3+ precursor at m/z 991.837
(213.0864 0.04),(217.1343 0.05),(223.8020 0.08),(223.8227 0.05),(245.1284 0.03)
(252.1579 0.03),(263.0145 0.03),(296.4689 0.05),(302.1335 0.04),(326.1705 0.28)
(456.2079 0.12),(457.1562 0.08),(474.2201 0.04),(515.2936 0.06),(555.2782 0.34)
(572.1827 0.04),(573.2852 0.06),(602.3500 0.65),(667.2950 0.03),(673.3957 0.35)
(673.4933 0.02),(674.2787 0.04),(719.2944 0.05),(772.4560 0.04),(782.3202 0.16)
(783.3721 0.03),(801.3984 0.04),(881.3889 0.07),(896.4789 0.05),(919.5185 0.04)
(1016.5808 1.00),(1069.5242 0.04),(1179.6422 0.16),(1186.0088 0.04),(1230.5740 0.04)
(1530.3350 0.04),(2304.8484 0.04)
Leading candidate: SDVATVIDIPIDPDEDVYPFVAPGTSLK, probable
Modified residues: none | Molecular formula: C135H209N29O46 | Species: Nitrososphaera viennensis
Assignments: 213.0864 (internal DP), 217.1343 (internal PF-CO), 245.1284 (internal PF), 302.1335 (b3), 326.1705 (internal DIP), 456.2079 (b5-H2O), 457.1562 (internal DPDE), 474.2201 (b5), 555.2782 (b6-H2O), 573.2852 (b6), 602.3500 (y6), 667.2950 (internal PIDPDE), 673.3957 (y7), 772.4560 (y8), 801.3984 (b8), 896.4789 (b9-H2O), 919.5185 (y9), 1016.5808 (y10), 1179.6422 (y11)

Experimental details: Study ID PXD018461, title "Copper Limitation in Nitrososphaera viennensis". The biological material was derived from Nitrososphaera viennensis EN76. The sample: strain: EN76; material: cells; treatment: copper limitation (TETA chelator); time: 13 days; extract: TRIzol protein extract. Digestion enzyme: trypsin. Recorded on Q Exactive Plus. Processing: isotope clusters collapsed and converted to charge 1; other peaks left as measured.